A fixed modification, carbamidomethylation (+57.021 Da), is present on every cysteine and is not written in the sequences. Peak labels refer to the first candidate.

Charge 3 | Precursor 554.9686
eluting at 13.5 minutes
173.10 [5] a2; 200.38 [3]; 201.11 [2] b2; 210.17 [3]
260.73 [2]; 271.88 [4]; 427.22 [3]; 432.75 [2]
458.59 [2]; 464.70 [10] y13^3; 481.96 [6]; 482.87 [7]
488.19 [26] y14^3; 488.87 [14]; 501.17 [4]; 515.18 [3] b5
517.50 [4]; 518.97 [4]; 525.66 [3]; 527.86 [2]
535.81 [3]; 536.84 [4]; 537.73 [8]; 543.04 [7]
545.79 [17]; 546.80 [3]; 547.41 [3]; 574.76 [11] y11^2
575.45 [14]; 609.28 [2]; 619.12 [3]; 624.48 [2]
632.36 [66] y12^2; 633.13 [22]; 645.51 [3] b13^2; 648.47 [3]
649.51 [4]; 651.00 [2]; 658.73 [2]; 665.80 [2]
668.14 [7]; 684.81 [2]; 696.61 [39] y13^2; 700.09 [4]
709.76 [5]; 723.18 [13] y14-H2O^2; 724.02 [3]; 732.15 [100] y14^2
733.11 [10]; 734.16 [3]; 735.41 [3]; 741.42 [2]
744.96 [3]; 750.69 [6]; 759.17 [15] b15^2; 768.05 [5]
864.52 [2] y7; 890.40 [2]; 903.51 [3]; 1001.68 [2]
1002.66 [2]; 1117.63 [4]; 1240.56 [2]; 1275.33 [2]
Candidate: SIAKDGGAVNYRGQVK (99%)
Modified residues: none | Chemical formula: C71H119N23O23 | Monoisotopic mass: 1661.8849 Da | Intensity explained: 55% | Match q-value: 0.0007 | Protein: Iron-regulated ABC transporter membrane component SufB (C8U37_11210, A0A2T5IIW4) | Organism: Trichococcus patagoniensis | Residues the ladder does not order: S1-I2, G6-V9, N10-G13, Q14-V15

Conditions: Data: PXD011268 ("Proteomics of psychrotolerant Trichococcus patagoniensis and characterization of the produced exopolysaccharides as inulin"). The specimen is from Trichococcus patagoniensis. Conditions of this sample: strain: DSM 18806T; material: cells; treatment: growth at 30 °C; extract: French press lysate, in-gel tryptic digest; fraction: gel slice b. Proteins were cut into peptides with trypsin. Fragmentation was carried out by CID, with LTQ Orbitrap as the instrument. Fragment m/z values are accurate only to about 0.5.